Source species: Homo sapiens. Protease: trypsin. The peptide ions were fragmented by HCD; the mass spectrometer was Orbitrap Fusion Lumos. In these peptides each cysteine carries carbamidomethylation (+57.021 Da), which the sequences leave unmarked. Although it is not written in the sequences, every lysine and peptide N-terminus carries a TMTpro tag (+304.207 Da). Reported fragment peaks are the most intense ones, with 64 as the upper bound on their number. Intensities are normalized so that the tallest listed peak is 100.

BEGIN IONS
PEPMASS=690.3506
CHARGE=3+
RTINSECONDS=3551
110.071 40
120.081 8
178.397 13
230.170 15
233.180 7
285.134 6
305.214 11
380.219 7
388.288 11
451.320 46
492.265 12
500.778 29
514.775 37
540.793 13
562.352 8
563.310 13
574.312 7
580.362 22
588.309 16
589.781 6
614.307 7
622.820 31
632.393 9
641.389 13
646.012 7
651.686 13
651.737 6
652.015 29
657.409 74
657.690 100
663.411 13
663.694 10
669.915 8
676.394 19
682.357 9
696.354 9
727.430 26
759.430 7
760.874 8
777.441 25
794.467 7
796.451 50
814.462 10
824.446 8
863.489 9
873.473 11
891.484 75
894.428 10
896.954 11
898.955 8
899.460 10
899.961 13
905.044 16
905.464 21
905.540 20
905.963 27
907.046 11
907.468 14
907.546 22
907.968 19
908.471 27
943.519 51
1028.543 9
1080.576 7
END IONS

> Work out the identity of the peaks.
* 451.320 = y1 +K
* 580.362 = y2 +E
* 727.430 = y3 +F
* 894.428 = y4 +S[Phospho]
* 589.781 = y6^2+ +HF
* 563.310 = b3 +NGS
* 676.394 = b4 +L
* 777.441 = b5 +T
* 891.484 = b6 +N
* 1028.543 = b7 +H
* 514.775 = b7^2+
* 588.309 = b8^2+ +F
* 562.352 = y2-H2O
* 796.451 = y4-H3PO4
* 943.519 = y5-H3PO4
* 1080.576 = y6-H3PO4
* 540.793 = y6-H3PO4^2+
* 759.430 = b5-H2O
* 873.473 = b6-H2O
* 622.820 = b9-H3PO4^2+
* 696.354 = b10-H3PO4^2+
* 760.874 = b11-H3PO4^2+
* 863.489 = a6
* 657.690 = p-H3PO4^3+
* 285.134 = int(HF)
* 110.071 = H immonium
* 120.081 = F immonium
* 305.214 = whole tag

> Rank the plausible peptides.
* NGSLTNHFS[Phospho]FEK (99%)

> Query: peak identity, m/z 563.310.
The signal at m/z 563.310 is annotated b3: the first 3 residues (NGS), charge 1+.

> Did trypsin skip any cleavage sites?
No, none.